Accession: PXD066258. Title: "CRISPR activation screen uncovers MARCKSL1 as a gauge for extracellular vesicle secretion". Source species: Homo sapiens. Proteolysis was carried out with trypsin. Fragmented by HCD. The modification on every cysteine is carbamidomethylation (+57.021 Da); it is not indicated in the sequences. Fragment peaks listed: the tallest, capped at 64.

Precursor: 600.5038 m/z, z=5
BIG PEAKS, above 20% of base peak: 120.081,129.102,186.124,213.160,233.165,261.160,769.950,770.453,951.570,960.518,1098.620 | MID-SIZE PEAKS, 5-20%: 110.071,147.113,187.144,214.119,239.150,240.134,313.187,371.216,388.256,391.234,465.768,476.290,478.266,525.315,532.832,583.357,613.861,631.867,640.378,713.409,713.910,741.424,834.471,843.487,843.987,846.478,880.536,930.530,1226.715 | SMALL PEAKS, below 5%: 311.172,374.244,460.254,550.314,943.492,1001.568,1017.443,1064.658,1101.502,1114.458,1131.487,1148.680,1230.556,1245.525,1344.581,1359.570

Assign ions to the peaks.
120.081 -> imm(F) | 186.124 -> a2 | 129.102 -> y1-18 | 951.570 -> y8 | 713.910 -> y12^2+ | 640.378 -> y11^2+ | 147.113 -> y1 | 214.119 -> b2 | 476.290 -> y8^2+ | 110.071 -> imm(H) | 583.357 -> y10^2+ | 532.832 -> y9^2+ | 525.315 -> y4 | 631.867 -> y11-17^2+ | 880.536 -> y7 | 388.256 -> y3 | 1064.658 -> y9 | 1230.556 -> b10 | 1101.502 -> b9 | 1148.680 -> y10-17

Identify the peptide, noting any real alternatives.
NVNNEVHFFENNNFNTIANKLHLQK (0.99)

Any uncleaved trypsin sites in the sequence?
1 missed: after K20.

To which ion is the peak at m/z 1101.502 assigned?
The peak at m/z 1101.502 is the ion b9, which here means the first 9 residues (NVNNEVHFF), charge 1+.

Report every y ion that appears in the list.
y1, y3, y4, y7, y8, y9, y10, y11 and y12.

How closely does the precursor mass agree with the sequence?
Referenced to the computed m/z of 600.5042, the error is -0.6 ppm.